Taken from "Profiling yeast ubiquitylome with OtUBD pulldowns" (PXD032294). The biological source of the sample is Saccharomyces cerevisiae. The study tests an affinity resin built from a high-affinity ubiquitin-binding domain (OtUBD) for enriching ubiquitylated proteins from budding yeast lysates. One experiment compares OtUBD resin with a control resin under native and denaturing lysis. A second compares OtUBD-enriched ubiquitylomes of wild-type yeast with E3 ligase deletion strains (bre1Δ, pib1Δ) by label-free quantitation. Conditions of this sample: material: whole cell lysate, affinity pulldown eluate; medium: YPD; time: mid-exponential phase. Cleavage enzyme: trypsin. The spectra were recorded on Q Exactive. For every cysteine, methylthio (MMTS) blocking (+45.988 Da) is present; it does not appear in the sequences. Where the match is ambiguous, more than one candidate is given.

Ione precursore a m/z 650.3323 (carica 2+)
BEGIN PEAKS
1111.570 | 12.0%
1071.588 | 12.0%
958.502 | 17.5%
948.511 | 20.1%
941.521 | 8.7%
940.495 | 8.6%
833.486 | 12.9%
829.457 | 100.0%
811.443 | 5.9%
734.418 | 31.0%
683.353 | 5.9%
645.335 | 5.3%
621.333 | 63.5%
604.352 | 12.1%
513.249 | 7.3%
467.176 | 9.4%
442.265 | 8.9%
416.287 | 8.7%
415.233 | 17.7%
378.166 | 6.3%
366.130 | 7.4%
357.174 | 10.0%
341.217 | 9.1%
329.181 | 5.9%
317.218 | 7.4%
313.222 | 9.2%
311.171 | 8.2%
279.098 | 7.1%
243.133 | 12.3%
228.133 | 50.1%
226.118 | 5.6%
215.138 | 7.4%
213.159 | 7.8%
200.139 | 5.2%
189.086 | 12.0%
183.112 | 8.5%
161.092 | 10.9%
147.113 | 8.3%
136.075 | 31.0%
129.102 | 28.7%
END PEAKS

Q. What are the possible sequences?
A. TSYDVLPVSYR, probability 99%

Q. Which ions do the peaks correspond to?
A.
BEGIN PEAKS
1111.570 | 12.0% [y9]
1071.588 | 12.0% [n/a]
958.502 | 17.5% [n/a]
948.511 | 20.1% [y8]
941.521 | 8.7% [n/a]
940.495 | 8.6% [n/a]
833.486 | 12.9% [y7]
829.457 | 100.0% [n/a]
811.443 | 5.9% [n/a]
734.418 | 31.0% [y6]
683.353 | 5.9% [n/a]
645.335 | 5.3% [n/a]
621.333 | 63.5% [y5]
604.352 | 12.1% [n/a]
513.249 | 7.3% [n/a]
467.176 | 9.4% [b4]
442.265 | 8.9% [n/a]
416.287 | 8.7% [n/a]
415.233 | 17.7% [n/a]
378.166 | 6.3% [YDV internal]
366.130 | 7.4% [SYD internal]
357.174 | 10.0% [n/a]
341.217 | 9.1% [n/a]
329.181 | 5.9% [n/a]
317.218 | 7.4% [n/a]
313.222 | 9.2% [n/a]
311.171 | 8.2% [y5++]
279.098 | 7.1% [n/a]
243.133 | 12.3% [n/a]
228.133 | 50.1% [n/a]
226.118 | 5.6% [n/a]
215.138 | 7.4% [n/a]
213.159 | 7.8% [n/a]
200.139 | 5.2% [n/a]
189.086 | 12.0% [b2]
183.112 | 8.5% [n/a]
161.092 | 10.9% [a2]
147.113 | 8.3% [n/a]
136.075 | 31.0% [imm. Y]
129.102 | 28.7% [n/a]
END PEAKS

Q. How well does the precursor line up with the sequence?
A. Calculation gives m/z 650.3326, hence an error of -0.5 ppm.

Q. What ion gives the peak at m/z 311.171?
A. The identity of the m/z 311.171 peak is y5++: the last 5 residues (PVSYR), charge 2+.

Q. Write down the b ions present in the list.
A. b2 and b4.